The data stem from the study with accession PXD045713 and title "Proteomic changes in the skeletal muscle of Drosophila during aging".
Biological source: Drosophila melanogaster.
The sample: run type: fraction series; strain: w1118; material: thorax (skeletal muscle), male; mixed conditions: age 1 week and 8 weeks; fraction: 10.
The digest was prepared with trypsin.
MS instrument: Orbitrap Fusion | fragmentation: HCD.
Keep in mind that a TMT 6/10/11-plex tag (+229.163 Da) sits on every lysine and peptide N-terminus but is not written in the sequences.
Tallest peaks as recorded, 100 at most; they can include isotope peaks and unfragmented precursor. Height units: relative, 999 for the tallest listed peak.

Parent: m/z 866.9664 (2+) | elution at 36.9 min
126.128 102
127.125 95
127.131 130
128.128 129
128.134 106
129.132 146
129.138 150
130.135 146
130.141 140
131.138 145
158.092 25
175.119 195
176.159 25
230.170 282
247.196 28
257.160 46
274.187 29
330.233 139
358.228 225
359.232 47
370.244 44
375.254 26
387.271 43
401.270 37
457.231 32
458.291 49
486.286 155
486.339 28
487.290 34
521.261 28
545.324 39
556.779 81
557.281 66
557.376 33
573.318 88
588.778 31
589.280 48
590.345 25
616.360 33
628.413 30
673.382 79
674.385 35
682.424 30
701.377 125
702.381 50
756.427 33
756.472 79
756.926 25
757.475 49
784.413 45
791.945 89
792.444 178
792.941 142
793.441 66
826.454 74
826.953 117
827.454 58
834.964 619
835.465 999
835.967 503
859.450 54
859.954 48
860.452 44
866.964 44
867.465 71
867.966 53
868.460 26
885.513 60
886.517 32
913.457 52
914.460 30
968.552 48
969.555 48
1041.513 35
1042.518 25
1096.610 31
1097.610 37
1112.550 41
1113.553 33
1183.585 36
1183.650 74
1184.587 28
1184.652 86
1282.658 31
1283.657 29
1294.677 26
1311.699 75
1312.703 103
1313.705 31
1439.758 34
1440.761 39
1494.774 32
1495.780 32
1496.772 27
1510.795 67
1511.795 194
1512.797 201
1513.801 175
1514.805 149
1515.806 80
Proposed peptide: QQSQM(+15.99)EQAAVLVR
Estimated probability: 99%
Chemical formula: C69[13C]4H126N21[15N]O24S
Calculated mass: 1731.9141 Da
Error: +2.4 ppm
Matched intensity: 71%
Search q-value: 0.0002
Organism: Drosophila melanogaster
Order not shown by the fragments: none
Peak identities: y1 (175.119) | y2 (274.187) | y3 (387.271) | y4 (486.339) | y5 (557.376) | y6 (628.413) | y7 (756.472) | y8 (885.513) | b1 (358.228) | b2 (486.286) | b3 (573.318) | b4 (701.377) | y1-NH3 (158.092) | y2-NH3 (257.160) | y3-NH3 (370.244) | y9-CH4SO (968.552) | y10-CH4SO (1096.610) | y12-CH4SO (1311.699) | b5-CH4SO (784.413) | b6-CH4SO (913.457) | b7-CH4SO (1041.513) | b8-CH4SO (1112.550) | b9-CH4SO (1183.585) | b10-CH4SO (1282.658) | a1 (330.233) | a2 (458.291) | a3 (545.324) | a4 (673.382) | precursor-CH4SO++ (834.964) | precursor++ (866.964) | intact tag (230.170) | reporter ion (126.128) | reporter ion (127.125) | reporter ion (127.131) | reporter ion (128.128) | reporter ion (128.134) | reporter ion (129.132) | reporter ion (129.138) | reporter ion (130.135) | reporter ion (130.141) | reporter ion (131.138) | b1 13C (359.232) | b2 13C (487.290) | a4 13C (674.385) | b4 13C (702.381) | y7 13C (757.475) | precursor-CH4SO++ 13C (835.465) | precursor-CH4SO++ 13C2 (835.967) | precursor++ 13C (867.465) | precursor++ 13C2 (867.966) | precursor++ 13C3 (868.460) | y8 13C (886.517) | b6-CH4SO 13C (914.460) | y9-CH4SO 13C (969.555) | b7-CH4SO 13C (1042.518) | y10-CH4SO 13C (1097.610) | b8-CH4SO 13C (1113.553) | b9-CH4SO 13C (1184.587) | b10-CH4SO 13C (1283.657) | y12-CH4SO 13C (1312.703) | y12-CH4SO 13C2 (1313.705)